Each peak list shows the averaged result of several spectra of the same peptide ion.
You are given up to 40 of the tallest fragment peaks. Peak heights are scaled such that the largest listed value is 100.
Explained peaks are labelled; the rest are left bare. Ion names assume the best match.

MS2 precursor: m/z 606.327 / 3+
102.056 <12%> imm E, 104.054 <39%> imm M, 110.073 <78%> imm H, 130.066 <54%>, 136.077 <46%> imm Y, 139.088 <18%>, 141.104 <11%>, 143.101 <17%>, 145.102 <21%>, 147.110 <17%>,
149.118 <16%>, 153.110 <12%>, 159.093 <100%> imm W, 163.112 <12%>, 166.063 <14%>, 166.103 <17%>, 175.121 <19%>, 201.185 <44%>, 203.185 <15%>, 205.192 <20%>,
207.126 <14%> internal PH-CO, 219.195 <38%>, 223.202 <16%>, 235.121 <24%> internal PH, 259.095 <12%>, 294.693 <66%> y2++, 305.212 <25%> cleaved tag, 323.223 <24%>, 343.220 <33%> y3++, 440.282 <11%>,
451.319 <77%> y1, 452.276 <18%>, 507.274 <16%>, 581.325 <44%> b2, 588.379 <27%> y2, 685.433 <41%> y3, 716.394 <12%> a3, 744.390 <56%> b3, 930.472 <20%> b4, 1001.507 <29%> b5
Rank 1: [+304.2054]-FEYWAMPHK[+304.2054]
Reliability: very strong, 99%
Formula: C73[13C]14H125N19[15N]2O19S; Cleavages seen: 7 of 8; Order not fixed by the main ion series: F1-E2

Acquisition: Material from Escherichia coli was analysed. Tandem mass spectra were obtained by HCD.